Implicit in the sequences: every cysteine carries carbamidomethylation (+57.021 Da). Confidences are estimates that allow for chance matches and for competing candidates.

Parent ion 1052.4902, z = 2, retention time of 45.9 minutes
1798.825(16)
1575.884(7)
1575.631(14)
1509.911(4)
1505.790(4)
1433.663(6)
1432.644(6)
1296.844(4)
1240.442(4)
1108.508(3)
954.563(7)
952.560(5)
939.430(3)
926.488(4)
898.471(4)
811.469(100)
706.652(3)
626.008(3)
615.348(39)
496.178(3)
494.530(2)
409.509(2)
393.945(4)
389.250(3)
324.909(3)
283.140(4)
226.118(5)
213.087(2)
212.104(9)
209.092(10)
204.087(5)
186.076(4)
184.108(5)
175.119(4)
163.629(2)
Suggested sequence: NKPNAM(ox)EDDFDPVPEITR (0.90)
Chemical formula: C89H138N24O33S
Explained intensity: 60%
Bond coverage: 6 of 17
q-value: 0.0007
Taxon: Schistosoma mansoni
Measured neutral mass: 2102.966 Da
Residues the ladder does not order: N1-M6, E7-F10, P12-V13, P14-E15, I16-T17
Fragment matches:
175.119,y(1)
184.108,internal PN-CO
212.104,internal PN
213.087,internal DP
226.118,b(2)-NH3
283.140,internal PNA
389.250,y(3)
615.348,y(5)
811.469,y(7)
926.488,y(8)
1432.644,y(12)

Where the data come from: Sample organism: Schistosoma mansoni. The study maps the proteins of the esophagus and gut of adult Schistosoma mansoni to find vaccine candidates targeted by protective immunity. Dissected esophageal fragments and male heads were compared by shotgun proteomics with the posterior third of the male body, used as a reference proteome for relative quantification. Recorded for this sample: material: esophageal fragment; time: adult, 45 days after mouse infection. Digestion of the proteins employed trypsin.